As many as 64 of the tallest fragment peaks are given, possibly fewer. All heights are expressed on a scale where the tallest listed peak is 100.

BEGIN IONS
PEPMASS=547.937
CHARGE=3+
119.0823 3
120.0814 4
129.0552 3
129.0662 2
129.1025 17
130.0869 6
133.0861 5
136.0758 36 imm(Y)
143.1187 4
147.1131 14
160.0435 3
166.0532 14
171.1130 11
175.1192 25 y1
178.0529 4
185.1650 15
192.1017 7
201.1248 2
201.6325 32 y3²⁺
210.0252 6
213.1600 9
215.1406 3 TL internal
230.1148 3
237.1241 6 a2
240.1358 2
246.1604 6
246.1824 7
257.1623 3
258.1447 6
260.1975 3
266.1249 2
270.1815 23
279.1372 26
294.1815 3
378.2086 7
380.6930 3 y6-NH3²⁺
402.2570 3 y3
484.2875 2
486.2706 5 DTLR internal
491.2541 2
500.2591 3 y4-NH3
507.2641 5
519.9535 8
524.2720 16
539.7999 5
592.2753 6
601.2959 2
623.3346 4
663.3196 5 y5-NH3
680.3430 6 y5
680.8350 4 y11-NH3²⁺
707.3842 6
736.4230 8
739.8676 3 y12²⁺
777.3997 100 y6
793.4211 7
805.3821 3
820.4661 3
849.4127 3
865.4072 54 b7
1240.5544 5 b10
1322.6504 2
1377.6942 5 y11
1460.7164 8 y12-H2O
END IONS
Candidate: YTDTLRDPYDARR
Posterior probability: 99%
Modifications: none; Intensity explained: 50%; Precursor neutral mass: 1640.789 Da; Residues the ladder does not order: D3-D7, Y9-D10, A11-R12

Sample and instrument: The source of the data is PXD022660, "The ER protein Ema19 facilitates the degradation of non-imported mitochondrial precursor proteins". Organisms in this study: Chlamydomonas reinhardtii and Saccharomyces cerevisiae. The study asks how the ER membrane protein Ema19 affects the fate of mitochondrial precursor proteins that fail to be imported in yeast. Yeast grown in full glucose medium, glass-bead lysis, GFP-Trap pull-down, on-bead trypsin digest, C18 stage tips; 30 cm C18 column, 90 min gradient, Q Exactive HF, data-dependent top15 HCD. The protease used was trypsin. Acquired on Q Exactive HF. Fragment m/z values are singly charged equivalents where a charge could be assigned, and as recorded otherwise.